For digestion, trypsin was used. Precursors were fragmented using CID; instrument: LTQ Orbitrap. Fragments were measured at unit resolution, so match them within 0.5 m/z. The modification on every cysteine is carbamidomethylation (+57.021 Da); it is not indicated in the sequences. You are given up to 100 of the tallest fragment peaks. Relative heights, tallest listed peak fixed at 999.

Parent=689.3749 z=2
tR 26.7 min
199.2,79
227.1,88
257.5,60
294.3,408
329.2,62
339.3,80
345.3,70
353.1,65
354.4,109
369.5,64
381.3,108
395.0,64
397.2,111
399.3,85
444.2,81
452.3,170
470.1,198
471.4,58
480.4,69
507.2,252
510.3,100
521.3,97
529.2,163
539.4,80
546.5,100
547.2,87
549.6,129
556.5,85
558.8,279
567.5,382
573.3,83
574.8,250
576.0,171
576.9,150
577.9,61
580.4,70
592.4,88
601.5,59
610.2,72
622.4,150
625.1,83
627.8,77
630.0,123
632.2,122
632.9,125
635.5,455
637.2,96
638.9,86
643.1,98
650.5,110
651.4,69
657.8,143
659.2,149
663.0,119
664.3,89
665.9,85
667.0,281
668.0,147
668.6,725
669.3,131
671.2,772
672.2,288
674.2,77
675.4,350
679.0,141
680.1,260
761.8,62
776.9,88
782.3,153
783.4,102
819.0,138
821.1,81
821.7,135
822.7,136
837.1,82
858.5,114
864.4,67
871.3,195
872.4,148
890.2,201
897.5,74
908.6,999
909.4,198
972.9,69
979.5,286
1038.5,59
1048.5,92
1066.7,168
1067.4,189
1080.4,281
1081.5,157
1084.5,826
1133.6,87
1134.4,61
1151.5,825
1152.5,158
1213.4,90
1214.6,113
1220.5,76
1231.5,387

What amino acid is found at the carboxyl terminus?
Lysine (K).

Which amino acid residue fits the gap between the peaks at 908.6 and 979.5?
Gap 70.9: alanine (A), residue mass 71.0.

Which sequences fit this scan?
{"IIATASEGGANVFK": "99%"}

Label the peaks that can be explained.
199.2 [a2] | 227.1 [b2] | 294.3 [y2] | 381.3 [b4-H2O] | 399.3 [b4] | 452.3 [b5-H2O] | 470.1 [b5] | 507.2 [y4] | 529.2 [a6] | 539.4 [b6-H2O] | 632.9 [y13++] | 635.5 [y6] | 782.3 [b9-H2O] | 871.3 [b10] | 908.6 [y9] | 909.4 [y9 isotope] | 979.5 [y10] | 1080.4 [y11] | 1081.5 [y11 isotope] | 1084.5 [b12] | 1151.5 [y12] | 1152.5 [y12 isotope] | 1214.6 [b13-NH3] | 1231.5 [b13]

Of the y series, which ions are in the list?
y2, y4, y6, y9, y10, y11, y12 and y13.

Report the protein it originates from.
aspartate--tRNA ligase (Tb06.28P18.1030, Q585M3), residues 250 to 263.